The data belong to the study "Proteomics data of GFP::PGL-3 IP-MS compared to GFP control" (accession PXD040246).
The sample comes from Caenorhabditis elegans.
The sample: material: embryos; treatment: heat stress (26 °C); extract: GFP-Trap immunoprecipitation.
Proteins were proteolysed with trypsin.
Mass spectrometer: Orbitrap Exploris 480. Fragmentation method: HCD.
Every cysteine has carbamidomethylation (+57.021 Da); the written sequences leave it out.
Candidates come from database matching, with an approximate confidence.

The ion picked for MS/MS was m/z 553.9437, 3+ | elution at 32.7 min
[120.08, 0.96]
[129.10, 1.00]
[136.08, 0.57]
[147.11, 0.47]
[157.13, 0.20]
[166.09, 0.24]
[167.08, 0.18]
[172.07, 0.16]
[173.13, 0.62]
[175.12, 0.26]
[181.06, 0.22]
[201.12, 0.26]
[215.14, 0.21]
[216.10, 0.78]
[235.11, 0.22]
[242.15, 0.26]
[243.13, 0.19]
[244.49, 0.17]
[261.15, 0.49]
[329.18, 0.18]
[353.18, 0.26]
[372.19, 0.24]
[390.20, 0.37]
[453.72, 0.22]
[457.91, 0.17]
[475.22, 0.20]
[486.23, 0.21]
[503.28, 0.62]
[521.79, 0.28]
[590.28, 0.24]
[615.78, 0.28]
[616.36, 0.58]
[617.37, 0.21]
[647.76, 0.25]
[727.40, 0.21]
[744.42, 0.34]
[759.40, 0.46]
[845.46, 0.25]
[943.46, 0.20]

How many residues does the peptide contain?
Length: 14 residues.

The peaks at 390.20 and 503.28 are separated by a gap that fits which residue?
A difference of 113.08 is observed; it matches leucine or isoleucine (L/I), residue mass 113.08.

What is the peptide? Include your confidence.
SQLQNDETQILENK
How sure: almost certain

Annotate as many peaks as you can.
129.10 y1-H2O, 216.10 b2, 503.28 y4, 616.36 y5, 261.15 y2, 147.11 y1, 390.20 y3, 744.42 y6, 845.46 y7, 372.19 y3-H2O, 727.40 y6-NH3, 243.13 y4-H2O++, 329.18 b3